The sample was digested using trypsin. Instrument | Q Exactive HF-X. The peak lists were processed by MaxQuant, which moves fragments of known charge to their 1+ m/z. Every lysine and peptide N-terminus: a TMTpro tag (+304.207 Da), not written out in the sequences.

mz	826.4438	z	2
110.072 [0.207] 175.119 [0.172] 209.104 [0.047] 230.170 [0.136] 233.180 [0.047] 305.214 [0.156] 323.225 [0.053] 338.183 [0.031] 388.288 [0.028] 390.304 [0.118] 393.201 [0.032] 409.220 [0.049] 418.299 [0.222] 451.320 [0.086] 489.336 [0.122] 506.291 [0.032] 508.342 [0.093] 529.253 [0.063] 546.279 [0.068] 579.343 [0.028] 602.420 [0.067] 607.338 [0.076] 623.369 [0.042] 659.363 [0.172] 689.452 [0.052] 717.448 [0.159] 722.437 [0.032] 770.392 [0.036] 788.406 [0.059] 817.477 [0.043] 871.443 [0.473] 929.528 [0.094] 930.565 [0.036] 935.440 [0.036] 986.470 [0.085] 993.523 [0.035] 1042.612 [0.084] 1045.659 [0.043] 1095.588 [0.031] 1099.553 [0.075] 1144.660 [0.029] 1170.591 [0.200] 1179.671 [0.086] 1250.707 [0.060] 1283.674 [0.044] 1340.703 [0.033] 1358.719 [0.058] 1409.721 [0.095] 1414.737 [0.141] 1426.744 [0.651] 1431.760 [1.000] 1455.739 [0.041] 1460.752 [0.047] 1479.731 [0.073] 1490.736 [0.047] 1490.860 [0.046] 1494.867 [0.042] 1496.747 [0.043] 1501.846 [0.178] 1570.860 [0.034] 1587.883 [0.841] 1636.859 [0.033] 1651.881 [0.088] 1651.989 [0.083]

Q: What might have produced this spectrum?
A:
* LALDM(ox)EIHAYR, probability 0.99

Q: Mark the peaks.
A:
y1: 175.12
y2: 338.18
y3: 409.22
y4: 546.28
y5: 659.36
y6: 788.41
y7: 935.44
b1: 418.30
b2: 489.34
b3: 602.42
b4: 717.45
b6: 993.52
y4-NH3: 529.25
y6-H2O: 770.39
y7-CH4SO: 871.44
y8-CH4SO: 986.47
y9-CH4SO: 1099.55
y10-CH4SO: 1170.59
b6-CH4SO: 929.53
b7-CH4SO: 1042.61
b8-CH4SO: 1179.67
b9-CH4SO: 1250.71
a1: 390.30
a4: 689.45
precursor: 1651.88
imm. H: 110.07
whole tag: 305.21

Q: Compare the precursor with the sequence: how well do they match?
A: The error is +0.4 ppm, given a calculated m/z of 826.4435.

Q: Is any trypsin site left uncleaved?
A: The peptide contains none.

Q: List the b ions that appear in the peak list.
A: b1, b2, b3, b4 and b6.

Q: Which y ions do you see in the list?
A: y1, y2, y3, y4, y5, y6 and y7.